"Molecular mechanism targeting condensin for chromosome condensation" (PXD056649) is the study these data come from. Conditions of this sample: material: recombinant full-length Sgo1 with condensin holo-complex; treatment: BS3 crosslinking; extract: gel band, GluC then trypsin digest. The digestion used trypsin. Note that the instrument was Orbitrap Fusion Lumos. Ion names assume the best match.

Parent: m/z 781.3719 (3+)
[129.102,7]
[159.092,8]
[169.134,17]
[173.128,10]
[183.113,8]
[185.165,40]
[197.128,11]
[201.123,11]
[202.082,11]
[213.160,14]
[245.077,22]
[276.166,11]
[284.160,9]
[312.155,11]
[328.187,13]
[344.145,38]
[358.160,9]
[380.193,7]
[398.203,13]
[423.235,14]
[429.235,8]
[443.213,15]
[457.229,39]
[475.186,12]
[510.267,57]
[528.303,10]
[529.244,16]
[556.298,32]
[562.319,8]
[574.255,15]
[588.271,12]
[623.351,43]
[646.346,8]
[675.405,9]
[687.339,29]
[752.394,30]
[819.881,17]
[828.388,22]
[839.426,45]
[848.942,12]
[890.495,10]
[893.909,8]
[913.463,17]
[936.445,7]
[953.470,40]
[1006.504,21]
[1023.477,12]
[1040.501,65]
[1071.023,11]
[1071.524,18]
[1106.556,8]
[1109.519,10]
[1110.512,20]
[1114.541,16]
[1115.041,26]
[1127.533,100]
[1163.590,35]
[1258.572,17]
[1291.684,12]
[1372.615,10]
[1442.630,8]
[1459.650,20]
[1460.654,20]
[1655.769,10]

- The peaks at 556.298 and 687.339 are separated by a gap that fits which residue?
  The match is methionine (M): gap 131.041, residue mass 131.040.

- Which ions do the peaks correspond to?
  276.166	y2 +TR
423.235	y3 +F
510.267	y4 +S
623.351	y5 +I
752.394	y6 +E
839.426	y7 +S
953.470	y8 +N
1040.501	y9 +S
1127.533	y10 +S
1258.572	y11 +M
1372.615	y12 +N
1459.650	y13 +S
1655.769	y15 +PV
828.388	y15++
893.909	y16++ +M
213.160	b2 +VI
328.187	b3 +D
457.229	b4 +E
556.298	b5 +V
687.339	b6 +M
936.445	y8-NH3
1023.477	y9-NH3
1109.519	y10-H2O
1110.512	y10-NH3
1442.630	y13-NH3
819.881	y15-NH3++
185.165	a2
429.235	a4
528.303	a5
169.134	internal-PV-CO
197.128	internal-PV
202.082	internal-SN
245.077	internal-DE
284.160	internal-PVS
344.145	internal-DEV
358.160	internal-IDE
398.203	internal-PVSN
475.186	internal-DEVM
529.244	internal-PVSNM
1460.654	y13 isotope

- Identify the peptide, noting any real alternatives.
  VIDEVMPVSNMSSNSEISFTR
Probability: 99%
Runners-up: n/a
Further peaks fit a co-eluting peptide: LSEWEEYLKGSESQLNSTLK [z=3] - b2 201.123, y5 562.319, y6 675.405, y8 890.495, y11 1163.590, y12 1291.684